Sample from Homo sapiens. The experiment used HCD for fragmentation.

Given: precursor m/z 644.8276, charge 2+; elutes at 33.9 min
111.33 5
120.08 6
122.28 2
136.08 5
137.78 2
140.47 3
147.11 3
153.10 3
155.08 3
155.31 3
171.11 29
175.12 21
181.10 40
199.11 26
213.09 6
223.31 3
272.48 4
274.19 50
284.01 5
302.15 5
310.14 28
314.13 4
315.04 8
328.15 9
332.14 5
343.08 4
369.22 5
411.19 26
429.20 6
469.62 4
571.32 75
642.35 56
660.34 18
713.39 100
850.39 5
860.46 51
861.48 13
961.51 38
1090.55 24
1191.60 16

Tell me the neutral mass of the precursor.
The m/z less the proton mass (1.00728), all multiplied by 2, is 1287.641 Da.

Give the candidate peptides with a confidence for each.
PTETFAAPAEVR 0.99

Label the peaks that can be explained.
175.12,y1
274.19,y2
571.32,y5
642.35,y6
713.39,y7
860.46,y8
961.51,y9
1090.55,y10
1191.60,y11
199.11,b2
328.15,b3
429.20,b4
181.10,b2-18
310.14,b3-18
411.19,b4-18
171.11,a2
314.13,internal-TET-18
332.14,internal-TET
120.08,immonium F

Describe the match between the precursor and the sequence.
The error is -4.1 ppm, given a calculated m/z of 644.8302.

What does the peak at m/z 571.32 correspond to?
Ion: y5. m/z: 571.32. Corresponds to the last 5 residues (PAEVR), charge 1+.

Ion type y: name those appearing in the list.
y1, y2, y5, y6, y7, y8, y9, y10 and y11.

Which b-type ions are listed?
b2, b3 and b4.